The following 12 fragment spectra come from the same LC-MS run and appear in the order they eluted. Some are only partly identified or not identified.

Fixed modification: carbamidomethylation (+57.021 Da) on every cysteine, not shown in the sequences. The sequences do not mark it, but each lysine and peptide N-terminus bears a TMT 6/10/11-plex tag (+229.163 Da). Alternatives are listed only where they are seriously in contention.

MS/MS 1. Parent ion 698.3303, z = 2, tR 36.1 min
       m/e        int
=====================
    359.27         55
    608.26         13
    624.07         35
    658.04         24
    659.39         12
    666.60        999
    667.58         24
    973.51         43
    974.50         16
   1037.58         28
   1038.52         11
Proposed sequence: ACM[+15.9949]ENADLAR
Certainty: 90%
Protein match: Large ribosomal subunit protein uL4 C-terminal domain-containing protein (PECAL_5P07930, A0A8J2SYK0) | Taxon: Pelagomonas calceolata
Fragment assignments: 359.27 is y3, 608.26 is b3, 659.39 is y6, 1037.58 is b7, 1038.52 is b7 isotope

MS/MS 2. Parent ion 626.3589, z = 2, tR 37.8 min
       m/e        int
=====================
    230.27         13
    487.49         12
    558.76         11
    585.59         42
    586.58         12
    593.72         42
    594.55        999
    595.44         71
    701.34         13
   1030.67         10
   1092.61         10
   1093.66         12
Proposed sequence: SGLGNM[+15.9949]AK
Certainty: 70%
Fragment assignments: 594.55 is y3, 595.44 is y3 isotope

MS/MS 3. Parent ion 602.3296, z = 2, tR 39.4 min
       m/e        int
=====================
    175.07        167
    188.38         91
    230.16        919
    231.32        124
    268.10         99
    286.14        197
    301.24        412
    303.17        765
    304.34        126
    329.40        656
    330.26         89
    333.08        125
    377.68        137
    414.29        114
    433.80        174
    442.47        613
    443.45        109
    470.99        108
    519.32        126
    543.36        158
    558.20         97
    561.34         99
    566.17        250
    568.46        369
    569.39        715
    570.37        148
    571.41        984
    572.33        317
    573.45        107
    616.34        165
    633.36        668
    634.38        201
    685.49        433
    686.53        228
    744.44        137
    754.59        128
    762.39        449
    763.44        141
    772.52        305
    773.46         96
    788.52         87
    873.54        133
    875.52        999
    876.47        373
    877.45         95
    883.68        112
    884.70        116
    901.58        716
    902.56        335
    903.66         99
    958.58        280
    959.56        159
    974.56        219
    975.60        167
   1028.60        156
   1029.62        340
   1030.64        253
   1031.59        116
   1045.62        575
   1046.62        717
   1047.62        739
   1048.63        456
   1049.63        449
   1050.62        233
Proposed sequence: VLENSEGAR
Certainty: 99%
Protein match: Heat shock protein 70 (PECAL_3P22320, A0A8J2WY61) | Taxon: Pelagomonas calceolata
Fragment assignments: 175.07 is y1, 301.24 is a1, 303.17 is y3, 329.40 is b1, 414.29 is y4-H2O or a2, 442.47 is b2, 443.45 is b2 isotope, 519.32 is y5, 543.36 is a3, 571.41 is b3, 572.33 is b3 isotope, 616.34 is y6-NH3, 633.36 is y6, 634.38 is y6 isotope, 685.49 is b4, 686.53 is b4 isotope, 744.44 is y7-H2O, 754.59 is b5-H2O, 762.39 is y7, 763.44 is y7 isotope, 772.52 is b5, 773.46 is b5 isotope, 873.54 is a6, 875.52 is y8, 876.47 is y8 isotope, 901.58 is b6, 902.56 is b6 isotope, 958.58 is b7, 959.56 is b7 isotope, 1029.62 is b8, 1030.64 is b8 isotope

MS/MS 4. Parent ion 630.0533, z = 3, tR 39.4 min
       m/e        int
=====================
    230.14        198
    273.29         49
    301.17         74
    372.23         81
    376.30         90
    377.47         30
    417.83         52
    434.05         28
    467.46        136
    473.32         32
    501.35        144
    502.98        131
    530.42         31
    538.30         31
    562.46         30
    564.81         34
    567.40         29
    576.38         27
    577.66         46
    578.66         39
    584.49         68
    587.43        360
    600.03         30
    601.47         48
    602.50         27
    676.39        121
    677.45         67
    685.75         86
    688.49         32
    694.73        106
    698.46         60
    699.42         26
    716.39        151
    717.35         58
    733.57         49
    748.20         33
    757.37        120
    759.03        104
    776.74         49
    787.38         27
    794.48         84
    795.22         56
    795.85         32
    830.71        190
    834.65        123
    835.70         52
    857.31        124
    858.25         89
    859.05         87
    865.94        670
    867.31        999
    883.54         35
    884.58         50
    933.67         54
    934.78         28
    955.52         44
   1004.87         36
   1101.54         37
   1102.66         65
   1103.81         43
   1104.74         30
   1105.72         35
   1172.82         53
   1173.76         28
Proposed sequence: AAEQSPAAVTKK
Certainty: 99%
Protein match: BRCT domain-containing protein (PCAL00307_LOCUS10149, A0A7S3ZUV3) | Taxon: Pelagomonas calceolata
Fragment assignments: 273.29 is a1, 301.17 is b1, 372.23 is b2, 376.30 is y1, 377.47 is y1 isotope, 417.83 is y3²⁺, 467.46 is y4²⁺, 473.32 is a3, 501.35 is b3, 502.98 is y5²⁺, 538.30 is y6²⁺, 694.73 is y9²⁺, 698.46 is b5-H2O, 716.39 is b5, 717.35 is b5 isotope, 733.57 is y2, 757.37 is b11²⁺, 759.03 is y10²⁺, 794.48 is y11²⁺, 834.65 is y3, 835.70 is y3 isotope, 884.58 is b7, 933.67 is y4, 934.78 is y4 isotope, 955.52 is b8, 1172.82 is y7, 1173.76 is y7 isotope

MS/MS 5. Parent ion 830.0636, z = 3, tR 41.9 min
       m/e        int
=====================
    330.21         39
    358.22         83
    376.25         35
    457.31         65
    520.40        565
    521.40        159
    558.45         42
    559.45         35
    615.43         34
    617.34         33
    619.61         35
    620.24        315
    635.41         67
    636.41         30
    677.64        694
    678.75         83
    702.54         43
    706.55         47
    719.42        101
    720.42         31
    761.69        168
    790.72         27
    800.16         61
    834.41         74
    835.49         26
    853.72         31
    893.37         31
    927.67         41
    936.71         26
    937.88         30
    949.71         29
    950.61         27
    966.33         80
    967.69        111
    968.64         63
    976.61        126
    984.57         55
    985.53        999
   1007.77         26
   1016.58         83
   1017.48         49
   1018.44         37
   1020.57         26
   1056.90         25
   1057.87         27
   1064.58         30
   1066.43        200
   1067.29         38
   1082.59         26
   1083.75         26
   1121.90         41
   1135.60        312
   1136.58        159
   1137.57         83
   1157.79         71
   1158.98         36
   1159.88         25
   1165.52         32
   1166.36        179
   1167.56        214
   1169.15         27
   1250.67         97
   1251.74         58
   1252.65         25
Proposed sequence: QVTGSSCADDRDNFADGSK
Certainty: 99%
Fragment assignments: 330.21 is a1, 358.22 is b1, 376.25 is y1, 457.31 is b2, 520.40 is y3, 521.40 is y3 isotope, 558.45 is b3, 615.43 is b4, 620.24 is y9²⁺, 635.41 is y4, 636.41 is y4 isotope, 677.64 is y10²⁺, 702.54 is b5, 706.55 is y5, 761.69 is b12²⁺ or y12-H2O²⁺, 927.67 is b15²⁺, 966.33 is y16²⁺, 967.69 is y7, 968.64 is y7 isotope, 1016.58 is y17²⁺, 1020.57 is b8, 1064.58 is y8-H2O, 1066.43 is y18²⁺, 1082.59 is y8, 1135.60 is b9, 1136.58 is b9 isotope, 1250.67 is b10, 1251.74 is b10 isotope

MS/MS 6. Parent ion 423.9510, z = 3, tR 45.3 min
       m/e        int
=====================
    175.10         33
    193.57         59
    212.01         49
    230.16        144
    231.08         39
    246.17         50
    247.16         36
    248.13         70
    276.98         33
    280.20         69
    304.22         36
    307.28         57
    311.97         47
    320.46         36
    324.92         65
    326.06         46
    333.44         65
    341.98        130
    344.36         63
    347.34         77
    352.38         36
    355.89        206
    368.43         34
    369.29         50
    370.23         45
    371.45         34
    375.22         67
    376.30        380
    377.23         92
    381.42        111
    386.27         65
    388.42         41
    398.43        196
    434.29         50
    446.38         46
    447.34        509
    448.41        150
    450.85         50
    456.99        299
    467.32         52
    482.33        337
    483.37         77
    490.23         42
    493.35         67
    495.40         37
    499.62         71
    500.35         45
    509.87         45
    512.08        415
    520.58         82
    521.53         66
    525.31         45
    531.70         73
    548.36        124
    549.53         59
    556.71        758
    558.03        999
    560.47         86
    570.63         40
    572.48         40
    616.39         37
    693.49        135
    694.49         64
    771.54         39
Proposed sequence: RLPNIAK
Certainty: 95%
Protein match: Dynein axonemal light chain 1 (PECAL_1P09490, A0A8J2SAC6) | Taxon: Pelagomonas calceolata
Fragment assignments: 355.89 is b4²⁺, 376.30 is y1, 377.23 is y1 isotope, 447.34 is y2, 448.41 is y2 isotope, 482.33 is b2-NH3, 483.37 is b2-NH3 isotope, 560.47 is y3, 693.49 is b4-NH3, 694.49 is b4-NH3 isotope, 771.54 is y5

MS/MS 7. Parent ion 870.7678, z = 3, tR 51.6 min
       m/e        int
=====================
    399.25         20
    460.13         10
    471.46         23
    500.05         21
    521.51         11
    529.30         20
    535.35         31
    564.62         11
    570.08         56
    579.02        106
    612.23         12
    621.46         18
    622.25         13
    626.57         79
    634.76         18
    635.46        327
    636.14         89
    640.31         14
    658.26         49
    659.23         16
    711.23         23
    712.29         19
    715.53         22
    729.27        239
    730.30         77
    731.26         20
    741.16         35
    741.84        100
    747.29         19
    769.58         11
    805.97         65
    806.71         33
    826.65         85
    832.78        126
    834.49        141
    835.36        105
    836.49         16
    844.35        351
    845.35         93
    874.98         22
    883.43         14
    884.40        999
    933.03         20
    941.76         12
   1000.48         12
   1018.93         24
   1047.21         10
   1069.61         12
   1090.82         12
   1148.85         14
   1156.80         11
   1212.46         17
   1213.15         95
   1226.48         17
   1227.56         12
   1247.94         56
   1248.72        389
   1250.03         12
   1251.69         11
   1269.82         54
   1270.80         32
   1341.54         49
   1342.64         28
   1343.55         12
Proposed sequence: KGAPEGASLPDEGVPGDGSDEAP
Certainty: 99%
Protein match: Plastid lipid-associated protein/fibrillin conserved domain-containing protein (PCAL00307_LOCUS20939, A0A7S4A707) | Taxon: Pelagomonas calceolata
Fragment assignments: 471.46 is b5²⁺, 535.35 is b7²⁺, 579.02 is b8²⁺, 635.46 is b9²⁺, 715.53 is b3, 729.27 is y8-H2O, 730.30 is y8-H2O isotope, 741.84 is b11²⁺, 805.97 is b12²⁺, 834.49 is b13²⁺, 844.35 is y9, 845.35 is y9 isotope, 874.98 is b14-H2O²⁺, 884.40 is b14²⁺, 1269.82 is b9, 1270.80 is b9 isotope, 1341.54 is y14, 1342.64 is y14 isotope

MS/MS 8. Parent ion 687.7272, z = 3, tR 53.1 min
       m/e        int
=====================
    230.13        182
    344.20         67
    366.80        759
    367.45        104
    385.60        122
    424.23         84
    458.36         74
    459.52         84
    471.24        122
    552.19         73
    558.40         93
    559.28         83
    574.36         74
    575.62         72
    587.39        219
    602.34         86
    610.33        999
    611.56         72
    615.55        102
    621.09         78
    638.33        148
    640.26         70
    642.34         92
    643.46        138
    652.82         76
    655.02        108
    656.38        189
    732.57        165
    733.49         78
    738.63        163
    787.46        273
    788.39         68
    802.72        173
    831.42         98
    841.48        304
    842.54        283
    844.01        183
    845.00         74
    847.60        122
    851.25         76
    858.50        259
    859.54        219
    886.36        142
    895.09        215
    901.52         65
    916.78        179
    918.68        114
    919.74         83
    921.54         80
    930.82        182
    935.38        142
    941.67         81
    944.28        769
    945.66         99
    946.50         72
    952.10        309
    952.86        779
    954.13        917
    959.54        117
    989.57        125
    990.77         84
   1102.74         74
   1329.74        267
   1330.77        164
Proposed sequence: NNESLATLAADKTVR
Certainty: 99%
Protein match: Anaphase-promoting complex subunit 4 WD40 domain-containing protein (PECAL_2P15440, A0A8J2SES6) | Taxon: Pelagomonas calceolata
Fragment assignments: 344.20 is b1, 366.80 is y4²⁺, 424.23 is y5²⁺, 458.36 is b2, 552.19 is y8²⁺, 587.39 is b3, 602.34 is y9²⁺, 638.33 is y10²⁺, 656.38 is b4-H2O or b11-H2O²⁺, 732.57 is y4, 733.49 is y4 isotope, 787.46 is b5, 788.39 is b5 isotope, 802.72 is y13²⁺, 841.48 is b6-NH3, 844.01 is b12²⁺, 847.60 is y5, 858.50 is b6, 901.52 is y6-NH3, 918.68 is y6, 919.74 is y6 isotope, 944.28 is b14²⁺, 959.54 is b7, 989.57 is y7, 990.77 is y7 isotope, 1102.74 is y8, 1329.74 is b11, 1330.77 is b11 isotope

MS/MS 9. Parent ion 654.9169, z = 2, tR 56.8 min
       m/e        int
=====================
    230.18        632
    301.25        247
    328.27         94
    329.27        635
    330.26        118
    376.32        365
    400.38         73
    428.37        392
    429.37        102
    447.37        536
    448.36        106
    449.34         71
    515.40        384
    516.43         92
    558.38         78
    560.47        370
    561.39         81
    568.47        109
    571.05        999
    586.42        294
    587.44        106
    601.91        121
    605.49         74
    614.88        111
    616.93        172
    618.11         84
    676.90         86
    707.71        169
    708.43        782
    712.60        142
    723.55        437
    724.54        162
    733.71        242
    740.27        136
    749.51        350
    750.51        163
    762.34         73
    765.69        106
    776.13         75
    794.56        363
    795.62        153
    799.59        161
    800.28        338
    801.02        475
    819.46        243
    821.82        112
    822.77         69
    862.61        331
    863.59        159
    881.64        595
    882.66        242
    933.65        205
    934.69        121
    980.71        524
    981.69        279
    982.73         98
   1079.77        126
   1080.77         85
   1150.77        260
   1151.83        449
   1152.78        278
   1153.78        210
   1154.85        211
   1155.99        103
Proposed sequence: VVSAYLAK
Certainty: 99%
Fragment assignments: 301.25 is a1, 329.27 is b1, 376.32 is y1, 400.38 is a2, 428.37 is b2, 447.37 is y2, 448.36 is y2 isotope, 515.40 is b3, 516.43 is b3 isotope, 558.38 is a4, 560.47 is y3, 561.39 is y3 isotope, 568.47 is b4-H2O, 586.42 is b4, 587.44 is b4 isotope, 723.55 is y4, 724.54 is y4 isotope, 749.51 is b5, 750.51 is b5 isotope, 794.56 is y5, 795.62 is y5 isotope, 862.61 is b6, 881.64 is y6, 882.66 is y6 isotope, 933.65 is b7, 934.69 is b7 isotope, 980.71 is y7, 981.69 is y7 isotope

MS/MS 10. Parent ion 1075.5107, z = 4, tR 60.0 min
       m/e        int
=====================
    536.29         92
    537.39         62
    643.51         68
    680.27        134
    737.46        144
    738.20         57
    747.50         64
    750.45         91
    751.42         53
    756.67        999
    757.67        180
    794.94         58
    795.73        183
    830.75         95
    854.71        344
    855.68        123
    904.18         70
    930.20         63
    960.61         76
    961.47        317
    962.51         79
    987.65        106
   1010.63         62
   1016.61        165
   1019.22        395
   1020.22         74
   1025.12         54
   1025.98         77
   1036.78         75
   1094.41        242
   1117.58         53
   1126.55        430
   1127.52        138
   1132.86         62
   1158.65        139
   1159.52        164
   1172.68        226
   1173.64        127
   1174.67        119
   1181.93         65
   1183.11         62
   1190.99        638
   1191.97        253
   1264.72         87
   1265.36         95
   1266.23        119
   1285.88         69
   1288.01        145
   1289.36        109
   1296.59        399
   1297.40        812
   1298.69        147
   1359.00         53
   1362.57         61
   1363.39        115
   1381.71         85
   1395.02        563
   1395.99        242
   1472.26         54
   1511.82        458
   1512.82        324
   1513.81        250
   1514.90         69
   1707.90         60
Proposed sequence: LKAENATGDDDAM[+15.9949]DDVDEPDPVPEITPSHFEEAVR
Certainty: 90%
Fragment assignments: 536.29 is y9²⁺, 643.51 is y11²⁺, 680.27 is b9²⁺, 737.46 is b10²⁺, 750.45 is y6, 751.42 is y6 isotope, 756.67 is y13²⁺, 794.94 is b11²⁺, 830.75 is b12²⁺, 854.71 is y15²⁺, 904.18 is b13²⁺, 960.61 is y17²⁺, 961.47 is b14²⁺, 1019.22 is b15²⁺, 1025.12 is y18²⁺, 1158.65 is a7, 1172.68 is y10, 1173.64 is y10 isotope, 1190.99 is b18²⁺, 1285.88 is y11, 1288.01 is b20-H2O²⁺ or b20-NH3²⁺, 1296.59 is b20²⁺, 1359.00 is b9, 1395.02 is b22²⁺, 1511.82 is y13, 1512.82 is y13 isotope, 1707.90 is y15

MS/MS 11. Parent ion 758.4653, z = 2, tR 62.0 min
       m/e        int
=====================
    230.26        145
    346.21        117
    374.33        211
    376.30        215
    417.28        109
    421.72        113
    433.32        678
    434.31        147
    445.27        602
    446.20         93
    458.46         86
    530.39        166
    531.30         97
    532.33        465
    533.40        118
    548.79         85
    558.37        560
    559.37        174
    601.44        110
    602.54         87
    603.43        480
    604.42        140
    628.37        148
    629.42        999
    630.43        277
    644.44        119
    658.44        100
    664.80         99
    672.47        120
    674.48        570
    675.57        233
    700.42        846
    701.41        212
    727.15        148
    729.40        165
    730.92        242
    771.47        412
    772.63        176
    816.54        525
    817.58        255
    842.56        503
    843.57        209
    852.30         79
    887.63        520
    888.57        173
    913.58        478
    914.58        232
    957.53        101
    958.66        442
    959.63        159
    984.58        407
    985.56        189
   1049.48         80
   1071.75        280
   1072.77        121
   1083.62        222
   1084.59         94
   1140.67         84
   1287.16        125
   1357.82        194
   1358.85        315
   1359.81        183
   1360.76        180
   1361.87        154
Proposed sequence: GSALAAAAAAVGK
Certainty: 99%
Protein match: Uncharacterized protein (PECAL_4P18720, A0A8J2SVE7) | Taxon: Pelagomonas calceolata
Fragment assignments: 346.21 is a2, 374.33 is b2, 376.30 is y1, 417.28 is a3, 433.32 is y2, 434.31 is y2 isotope, 445.27 is b3, 446.20 is b3 isotope, 530.39 is a4, 532.33 is y3, 533.40 is y3 isotope, 558.37 is b4, 559.37 is b4 isotope, 601.44 is a5, 603.43 is y4, 604.42 is y4 isotope, 629.42 is b5, 630.43 is b5 isotope, 672.47 is a6, 674.48 is y5, 675.57 is y5 isotope, 700.42 is b6, 701.41 is b6 isotope, 771.47 is b7, 772.63 is b7 isotope, 816.54 is y7, 817.58 is y7 isotope, 842.56 is b8, 843.57 is b8 isotope, 887.63 is y8, 888.57 is y8 isotope, 913.58 is b9, 914.58 is b9 isotope, 958.66 is y9, 959.63 is y9 isotope, 984.58 is b10, 985.56 is b10 isotope, 1071.75 is y10, 1072.77 is y10 isotope, 1083.62 is b11, 1084.59 is b11 isotope, 1140.67 is b12

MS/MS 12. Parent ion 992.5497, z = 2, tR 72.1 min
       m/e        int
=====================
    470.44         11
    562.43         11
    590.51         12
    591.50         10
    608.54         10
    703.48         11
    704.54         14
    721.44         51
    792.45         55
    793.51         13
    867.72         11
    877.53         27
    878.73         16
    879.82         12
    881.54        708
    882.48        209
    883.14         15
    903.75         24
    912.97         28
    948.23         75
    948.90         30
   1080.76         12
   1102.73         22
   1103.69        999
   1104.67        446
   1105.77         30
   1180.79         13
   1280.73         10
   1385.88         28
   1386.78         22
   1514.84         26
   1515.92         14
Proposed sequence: STPSFQLIPGQEPVLAA
Certainty: 90%
Protein match: Tryptophan synthase beta chain-like PALP domain-containing protein (PECAL_2P12200, A0A8J2WTY2) | Taxon: Pelagomonas calceolata
Fragment assignments: 470.44 is y5, 721.44 is a5, 877.53 is b6, 878.73 is b6 isotope, 881.54 is y9, 882.48 is y9 isotope, 1103.69 is b8, 1104.67 is b8 isotope, 1385.88 is b11, 1386.78 is b11 isotope, 1514.84 is b12, 1515.92 is b12 isotope

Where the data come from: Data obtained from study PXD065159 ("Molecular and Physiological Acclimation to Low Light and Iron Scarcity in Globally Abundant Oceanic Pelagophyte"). The sample under study is from Pelagomonas calceolata. The sample: strain: CCMP1756; material: cells; medium: Aquil synthetic seawater; mixed conditions: iron replete, deplete and resupply at high and low light, day and night, plus pooled reference; fraction: 10. Cleavage enzyme: trypsin. Peptides were fragmented with CID and the spectra were recorded on LTQ Orbitrap Velos. Fragment m/z values are accurate only to about 0.5.